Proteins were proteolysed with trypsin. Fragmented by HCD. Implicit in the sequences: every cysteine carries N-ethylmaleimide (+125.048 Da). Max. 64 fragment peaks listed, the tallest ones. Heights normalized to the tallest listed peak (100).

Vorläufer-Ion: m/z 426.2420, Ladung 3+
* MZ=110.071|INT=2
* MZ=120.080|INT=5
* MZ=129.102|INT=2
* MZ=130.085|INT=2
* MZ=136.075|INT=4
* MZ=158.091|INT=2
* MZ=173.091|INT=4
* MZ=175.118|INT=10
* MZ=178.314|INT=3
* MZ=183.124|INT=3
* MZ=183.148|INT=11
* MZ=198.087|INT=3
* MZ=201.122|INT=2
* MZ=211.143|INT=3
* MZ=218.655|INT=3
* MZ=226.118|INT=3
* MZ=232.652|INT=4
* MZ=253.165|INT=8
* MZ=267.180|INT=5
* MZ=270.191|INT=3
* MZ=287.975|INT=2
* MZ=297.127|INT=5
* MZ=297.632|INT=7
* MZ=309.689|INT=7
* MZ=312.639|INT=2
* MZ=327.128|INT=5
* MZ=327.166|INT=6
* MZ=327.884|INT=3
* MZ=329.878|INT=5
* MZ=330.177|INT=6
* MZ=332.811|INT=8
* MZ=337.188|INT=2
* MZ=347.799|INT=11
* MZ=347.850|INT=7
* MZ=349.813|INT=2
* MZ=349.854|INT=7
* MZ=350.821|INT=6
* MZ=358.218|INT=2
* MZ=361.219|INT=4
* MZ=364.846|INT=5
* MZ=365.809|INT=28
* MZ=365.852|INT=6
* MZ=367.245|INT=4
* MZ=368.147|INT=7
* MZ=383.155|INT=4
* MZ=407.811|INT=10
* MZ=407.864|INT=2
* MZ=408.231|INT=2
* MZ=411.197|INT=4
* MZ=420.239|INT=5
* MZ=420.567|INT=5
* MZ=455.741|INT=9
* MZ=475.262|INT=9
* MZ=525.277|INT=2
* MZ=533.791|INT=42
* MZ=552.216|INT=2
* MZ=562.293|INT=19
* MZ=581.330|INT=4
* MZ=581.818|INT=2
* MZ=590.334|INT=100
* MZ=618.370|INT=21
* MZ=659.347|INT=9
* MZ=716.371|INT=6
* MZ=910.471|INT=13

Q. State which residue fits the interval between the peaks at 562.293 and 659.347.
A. The distance between the peaks is 97.054, which fits the residue mass of proline (P), 97.053.

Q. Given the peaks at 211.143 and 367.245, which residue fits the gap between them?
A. For a gap of 156.102, the match is arginine (R), with residue mass 156.101.

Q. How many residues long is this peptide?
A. 12 amino acid residues.

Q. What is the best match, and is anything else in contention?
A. PLRPPGPSNSVR (99%)

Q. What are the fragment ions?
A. 175.118 y(1) | 361.219 y(3) | 475.262 y(4) | 562.293 y(5) | 659.347 y(6) | 330.177 y(6)++ | 716.371 y(7) | 910.471 y(9) | 455.741 y(9)++ | 533.791 y(10)++ | 590.334 y(11)++ | 211.143 b(2) | 367.245 b(3) | 232.652 b(4)++ | 618.370 b(6) | 309.689 b(6)++ | 358.218 b(7)++ | 158.091 y(1)-NH3 | 525.277 y(10)-NH3++ | 581.330 y(11)-H2O++ | 581.818 y(11)-NH3++ | 183.148 a(2) | 420.239 precursor-H2O+++ | 420.567 precursor-NH3+++ | 270.191 int(LR)